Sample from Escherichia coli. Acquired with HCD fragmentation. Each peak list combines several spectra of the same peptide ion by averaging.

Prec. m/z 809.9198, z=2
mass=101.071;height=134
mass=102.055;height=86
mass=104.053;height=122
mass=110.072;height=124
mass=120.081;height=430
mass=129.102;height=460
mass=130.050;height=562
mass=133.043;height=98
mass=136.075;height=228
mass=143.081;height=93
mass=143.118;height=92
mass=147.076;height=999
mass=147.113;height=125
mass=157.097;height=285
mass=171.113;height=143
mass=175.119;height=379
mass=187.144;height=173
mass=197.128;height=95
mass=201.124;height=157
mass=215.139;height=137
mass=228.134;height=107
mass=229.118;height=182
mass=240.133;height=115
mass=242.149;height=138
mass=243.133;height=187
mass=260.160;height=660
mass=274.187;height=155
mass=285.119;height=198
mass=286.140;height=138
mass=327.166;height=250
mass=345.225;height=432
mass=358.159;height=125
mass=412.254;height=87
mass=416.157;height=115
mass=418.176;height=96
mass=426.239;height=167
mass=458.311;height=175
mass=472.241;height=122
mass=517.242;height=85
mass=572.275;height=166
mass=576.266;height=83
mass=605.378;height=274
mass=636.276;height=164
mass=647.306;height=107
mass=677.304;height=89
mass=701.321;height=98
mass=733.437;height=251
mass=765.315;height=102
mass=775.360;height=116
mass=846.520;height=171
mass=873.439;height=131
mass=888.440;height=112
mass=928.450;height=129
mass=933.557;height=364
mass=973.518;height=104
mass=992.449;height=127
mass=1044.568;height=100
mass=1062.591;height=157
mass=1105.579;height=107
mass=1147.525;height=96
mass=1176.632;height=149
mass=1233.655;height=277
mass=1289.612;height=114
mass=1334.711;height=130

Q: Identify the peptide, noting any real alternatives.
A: VEEFAAQLGSDIVLQ
Confidence in the match: 99%
Competing matches: none

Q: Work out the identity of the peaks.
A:
101.071 → imm. Q
102.055 → imm. E
120.081 → imm. F
130.050 → y1-NH3
147.076 → y1
201.124 → a2
229.118 → b2
242.149 → y2-H2O
243.133 → y2-NH3
260.160 → y2
358.159 → b3
576.266 → b5
647.306 → b6
775.360 → b7
888.440 → b8
1147.525 → b11

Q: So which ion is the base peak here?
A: The ion at m/z 147.076 is y1, corresponding to the last residue (Q), charge 1+.

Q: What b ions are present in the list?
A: b2, b3, b5, b6, b7, b8 and b11.

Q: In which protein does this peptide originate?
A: Enoyl-[acyl-carrier-protein] reductase [NADH] FabI (fabI, P0AEK4), residues 48 to 62.

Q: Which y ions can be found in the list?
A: y1 and y2.